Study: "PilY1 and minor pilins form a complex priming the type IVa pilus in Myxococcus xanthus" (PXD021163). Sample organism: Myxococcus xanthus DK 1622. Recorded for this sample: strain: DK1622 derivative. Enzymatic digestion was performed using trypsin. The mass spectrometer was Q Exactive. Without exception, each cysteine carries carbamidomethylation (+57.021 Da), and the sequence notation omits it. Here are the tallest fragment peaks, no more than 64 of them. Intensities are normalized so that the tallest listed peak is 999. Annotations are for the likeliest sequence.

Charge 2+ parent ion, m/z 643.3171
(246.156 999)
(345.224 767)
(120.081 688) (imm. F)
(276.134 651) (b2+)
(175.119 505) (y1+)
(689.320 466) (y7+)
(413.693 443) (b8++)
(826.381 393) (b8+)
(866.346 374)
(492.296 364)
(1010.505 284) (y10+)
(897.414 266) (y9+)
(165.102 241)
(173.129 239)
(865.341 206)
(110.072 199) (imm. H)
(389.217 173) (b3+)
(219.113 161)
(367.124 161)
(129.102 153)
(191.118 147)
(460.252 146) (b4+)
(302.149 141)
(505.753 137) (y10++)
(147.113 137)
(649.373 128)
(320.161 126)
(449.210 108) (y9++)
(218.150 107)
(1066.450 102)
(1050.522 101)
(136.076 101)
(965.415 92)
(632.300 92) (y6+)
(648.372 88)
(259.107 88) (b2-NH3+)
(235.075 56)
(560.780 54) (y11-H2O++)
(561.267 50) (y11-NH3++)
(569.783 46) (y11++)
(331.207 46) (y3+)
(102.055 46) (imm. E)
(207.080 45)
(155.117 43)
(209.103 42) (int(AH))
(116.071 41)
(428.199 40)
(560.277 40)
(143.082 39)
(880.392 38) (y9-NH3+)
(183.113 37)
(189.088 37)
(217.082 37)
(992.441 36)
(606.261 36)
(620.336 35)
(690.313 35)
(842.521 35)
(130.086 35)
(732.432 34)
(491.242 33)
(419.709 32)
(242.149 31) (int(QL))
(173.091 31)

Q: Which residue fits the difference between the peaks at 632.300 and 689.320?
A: Spacing 57.020 -> glycine (G), residue mass 57.021.

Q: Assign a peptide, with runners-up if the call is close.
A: FQLAHGGDEVGR
Reliability: very strong, 99%